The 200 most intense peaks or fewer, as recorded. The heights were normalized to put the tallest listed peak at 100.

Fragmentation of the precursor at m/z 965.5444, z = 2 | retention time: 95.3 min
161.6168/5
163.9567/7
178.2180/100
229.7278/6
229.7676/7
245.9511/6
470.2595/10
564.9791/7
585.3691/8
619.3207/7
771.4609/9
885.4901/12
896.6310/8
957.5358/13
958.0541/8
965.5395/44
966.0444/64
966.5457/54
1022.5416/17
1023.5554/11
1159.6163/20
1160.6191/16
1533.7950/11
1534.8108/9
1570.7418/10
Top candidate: GLLINFIHHNWPSLLR (90%)
Chemical formula: C92H140N26O20 | Monoisotopic mass: 1929.0737 Da | Error: +0.3 ppm | Intensity explained: 56% | Backbone bonds with an ion: 5 of 15 | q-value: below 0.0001 | Stretches of unproven order: G1-I4, N5-H8, P12-R16
Fragment ions:
| m/z | ion |
|---|---|
| 585.3691 | y5 |
| 771.4609 | y6 |
| 885.4901 | y7 |
| 965.5395 | p 2+ |
| 966.0444 | p 2+ iso1 |
| 966.5457 | p 2+ iso2 |
| 1022.5416 | y8 |
| 1159.6163 | b10 |
| 1160.6191 | b10 iso1 |
| 1533.7950 | y12 |
| 1534.8108 | y12 iso1 |

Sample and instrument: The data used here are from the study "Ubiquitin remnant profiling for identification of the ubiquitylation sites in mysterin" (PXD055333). Sample origin: Homo sapiens. The peptides result from digestion with trypsin. Precursors were fragmented using HCD; instrument: Orbitrap Fusion Lumos.